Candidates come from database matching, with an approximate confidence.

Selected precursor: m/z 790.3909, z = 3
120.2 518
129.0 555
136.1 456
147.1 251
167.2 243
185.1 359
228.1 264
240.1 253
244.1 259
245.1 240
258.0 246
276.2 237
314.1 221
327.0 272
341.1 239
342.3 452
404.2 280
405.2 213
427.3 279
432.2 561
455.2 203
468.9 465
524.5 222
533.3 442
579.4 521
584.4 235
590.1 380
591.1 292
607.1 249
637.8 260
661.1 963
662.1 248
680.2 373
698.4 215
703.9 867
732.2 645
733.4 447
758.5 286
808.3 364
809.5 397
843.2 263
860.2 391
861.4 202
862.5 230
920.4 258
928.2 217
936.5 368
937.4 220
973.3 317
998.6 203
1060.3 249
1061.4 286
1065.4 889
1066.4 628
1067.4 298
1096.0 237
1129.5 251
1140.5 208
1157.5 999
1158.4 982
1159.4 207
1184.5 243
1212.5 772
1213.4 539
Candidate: VNRYFQQEFPSLQAAGEQEK (99%)
Monoisotopic mass: 2368.1448 Da; Mass error: +2.6 ppm; Explained intensity: 54%; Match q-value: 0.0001; Order taken from the database: V1-F5, G16-E17
Assignments:
m/z 147.1: y1
m/z 276.2: y2
m/z 404.2: y3
m/z 590.1: y5
m/z 661.1: y6
m/z 732.2: y7
m/z 860.2: y8
m/z 973.3: y9
m/z 1060.3: y10
m/z 1157.5: y11
m/z 579.4: y11(2+)
m/z 680.2: b5
m/z 808.3: b6
m/z 936.5: b7
m/z 468.9: b7(2+)
m/z 1065.4: b8
m/z 1212.5: b9
m/z 129.0: y1-H2O
m/z 843.2: y8-NH3
m/z 1140.5: y11-NH3
m/z 342.3: a3
m/z 1184.5: a9
m/z 120.2: F immonium
m/z 136.1: Y immonium
m/z 662.1: y6 isotope
m/z 861.4: y8 isotope
m/z 937.4: b7 isotope
m/z 1066.4: b8 isotope
m/z 1213.4: b9 isotope

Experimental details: Organism of origin: Xenopus laevis. Recorded for this sample: material: egg extract; extract: biotinylated H3.3 N-terminal tail peptide pull-down, streptavidin beads. Proteolytic enzyme: trypsin. Recorded with HCD fragmentation (instrument: Orbitrap Fusion). Fragments were measured at unit resolution, so match them within 0.5 m/z.